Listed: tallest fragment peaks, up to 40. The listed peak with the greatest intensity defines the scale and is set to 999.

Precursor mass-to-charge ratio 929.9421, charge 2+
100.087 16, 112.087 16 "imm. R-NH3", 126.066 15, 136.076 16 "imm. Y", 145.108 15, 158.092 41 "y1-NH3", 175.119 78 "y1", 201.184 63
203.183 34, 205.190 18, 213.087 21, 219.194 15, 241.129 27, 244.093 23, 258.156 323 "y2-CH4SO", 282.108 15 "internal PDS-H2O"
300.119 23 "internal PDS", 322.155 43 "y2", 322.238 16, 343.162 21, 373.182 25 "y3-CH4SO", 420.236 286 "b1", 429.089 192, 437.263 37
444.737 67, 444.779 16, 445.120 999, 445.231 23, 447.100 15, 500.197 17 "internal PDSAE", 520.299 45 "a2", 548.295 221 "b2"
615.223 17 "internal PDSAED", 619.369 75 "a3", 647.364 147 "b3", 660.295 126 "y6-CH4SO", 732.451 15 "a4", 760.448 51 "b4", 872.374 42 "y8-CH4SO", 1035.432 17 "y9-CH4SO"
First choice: [iTRAQ8plex]-DQVIYPDSAEDM[Oxidation]R (high)
Theoretical neutral mass: 1857.8721 Da
Precursor mass error: -1.3 ppm
Cleavages seen: 6 of 12
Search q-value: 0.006
From protein: ATP-binding cassette sub-family D member 1 (Abcd1, D3ZHR2)
Position in protein: 556-568

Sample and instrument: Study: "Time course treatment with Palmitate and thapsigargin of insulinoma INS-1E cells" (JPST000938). The sample under study is from Rattus rattus. Sample conditions: material: INS-1E insulinoma cells; strain: INS-1E. Cleaved with trypsin. Data were collected with HCD fragmentation on LTQ Orbitrap Velos.